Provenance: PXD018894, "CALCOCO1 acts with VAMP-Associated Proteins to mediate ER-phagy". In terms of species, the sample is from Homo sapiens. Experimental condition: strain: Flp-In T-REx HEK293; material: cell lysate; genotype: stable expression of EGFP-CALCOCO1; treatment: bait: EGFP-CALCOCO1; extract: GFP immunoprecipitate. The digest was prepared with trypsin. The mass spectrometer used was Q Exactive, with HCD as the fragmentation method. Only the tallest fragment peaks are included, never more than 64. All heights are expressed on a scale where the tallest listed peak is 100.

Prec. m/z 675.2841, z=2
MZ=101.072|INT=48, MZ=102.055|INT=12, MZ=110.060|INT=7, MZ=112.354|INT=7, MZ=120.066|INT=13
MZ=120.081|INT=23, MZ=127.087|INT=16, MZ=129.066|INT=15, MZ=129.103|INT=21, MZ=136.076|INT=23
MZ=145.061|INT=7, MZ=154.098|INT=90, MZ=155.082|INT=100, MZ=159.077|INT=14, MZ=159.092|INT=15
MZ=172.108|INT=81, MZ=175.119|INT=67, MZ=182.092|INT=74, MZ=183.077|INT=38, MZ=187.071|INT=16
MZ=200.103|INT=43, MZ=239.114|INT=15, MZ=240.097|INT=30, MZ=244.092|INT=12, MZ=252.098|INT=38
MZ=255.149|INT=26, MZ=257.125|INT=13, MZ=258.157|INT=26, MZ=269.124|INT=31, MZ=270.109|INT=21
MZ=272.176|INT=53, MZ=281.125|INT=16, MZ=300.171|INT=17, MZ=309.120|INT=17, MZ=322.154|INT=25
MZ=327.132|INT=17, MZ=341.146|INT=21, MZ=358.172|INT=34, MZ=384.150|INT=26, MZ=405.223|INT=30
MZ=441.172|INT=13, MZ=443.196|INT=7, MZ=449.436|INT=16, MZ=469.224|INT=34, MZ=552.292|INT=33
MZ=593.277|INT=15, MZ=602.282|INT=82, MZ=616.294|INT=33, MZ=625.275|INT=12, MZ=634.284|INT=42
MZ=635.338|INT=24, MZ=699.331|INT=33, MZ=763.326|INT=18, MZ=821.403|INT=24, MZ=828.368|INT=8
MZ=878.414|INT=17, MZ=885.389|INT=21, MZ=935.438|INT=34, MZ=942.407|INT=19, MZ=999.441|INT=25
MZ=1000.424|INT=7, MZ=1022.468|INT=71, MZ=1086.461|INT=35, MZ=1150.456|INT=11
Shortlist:
#1 QASGGGEM[Oxidation]FFM[Oxidation]R (very strong, 99%)
PTMs: oxidation on M8 and oxidation on M11
Calculated monoisotopic mass: 1348.5540 Da
Bonds covered: 6 of 11
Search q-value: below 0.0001
Protein's organism: Homo sapiens
Neutral mass: 1348.554 Da
Peak assignments: a2 at 172.108, b2-H2O at 182.092, y1 at 175.119, a1 at 101.072, b2 at 200.103, b2-NH3 at 183.077, y10-CH4SO at 1086.461, y3 at 469.224, y5-CH4SO at 699.331, y4-CH4SO at 552.292, y4 at 616.294, b3-H2O at 269.124, y3-CH4SO at 405.223, y2-CH4SO at 258.157, b5-NH3 at 384.150, y9-CH4SO at 999.441, y2 at 322.154, Imm-F at 120.081, b3-NH3 at 270.109, y7-CH4SO at 885.389, y5 at 763.326, b4-NH3 at 327.132, b6-NH3 at 441.172, internal GGE at 244.092, Imm-E at 102.055, y10 at 1150.456, y6-CH4SO at 828.368